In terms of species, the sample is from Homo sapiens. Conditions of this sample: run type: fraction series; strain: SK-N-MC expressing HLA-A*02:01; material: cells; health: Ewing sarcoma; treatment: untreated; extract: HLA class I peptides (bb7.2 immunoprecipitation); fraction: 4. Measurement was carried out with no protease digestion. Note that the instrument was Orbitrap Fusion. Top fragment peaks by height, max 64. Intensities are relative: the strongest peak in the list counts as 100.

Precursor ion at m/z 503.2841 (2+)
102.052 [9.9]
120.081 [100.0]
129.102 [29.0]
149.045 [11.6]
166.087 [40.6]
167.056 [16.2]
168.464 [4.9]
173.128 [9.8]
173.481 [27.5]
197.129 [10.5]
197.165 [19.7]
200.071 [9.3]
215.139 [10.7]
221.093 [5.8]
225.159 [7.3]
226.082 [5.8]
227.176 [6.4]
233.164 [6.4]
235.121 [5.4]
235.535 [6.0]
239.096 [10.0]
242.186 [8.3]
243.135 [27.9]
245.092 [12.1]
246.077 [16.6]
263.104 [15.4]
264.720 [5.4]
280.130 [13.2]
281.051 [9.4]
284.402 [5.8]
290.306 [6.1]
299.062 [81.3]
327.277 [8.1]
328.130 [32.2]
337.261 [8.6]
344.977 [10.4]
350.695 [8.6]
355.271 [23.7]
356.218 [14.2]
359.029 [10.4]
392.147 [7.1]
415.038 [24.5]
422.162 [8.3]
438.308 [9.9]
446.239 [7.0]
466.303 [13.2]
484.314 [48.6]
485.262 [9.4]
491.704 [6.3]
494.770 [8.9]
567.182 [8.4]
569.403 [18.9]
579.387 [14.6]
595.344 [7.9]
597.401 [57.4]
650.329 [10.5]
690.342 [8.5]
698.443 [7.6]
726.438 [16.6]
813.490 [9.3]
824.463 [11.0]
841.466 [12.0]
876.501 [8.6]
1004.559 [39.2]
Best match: KLIEIENF
Confidence: 99%
Molecular formula: C47H76N10O14; Mass error: -0.6 ppm; Share of listed intensity explained: 42%; Bond coverage: 6 of 7; Protein: Structural maintenance of chromosomes protein 1A (SMC1A, Q14683); Protein positions: 5-12; Organism: Homo sapiens; Order not fixed by the main ion series: K1-L2
Peak labels: y1 = 166.087, y2 = 280.130, b2 = 242.186, b3 = 355.271, b4 = 484.314, b5 = 597.401, b6 = 726.438, y2-NH3 = 263.104, y3-NH3 = 392.147, b2-NH3 = 225.159, b3-H2O = 337.261, b4-H2O = 466.303, b5-H2O = 579.387, a3 = 327.277, a5 = 569.403, a6 = 698.443, p-NH3²⁺ = 494.770, internal-LIE = 356.218, internal-IEIE = 485.262, imm F = 120.081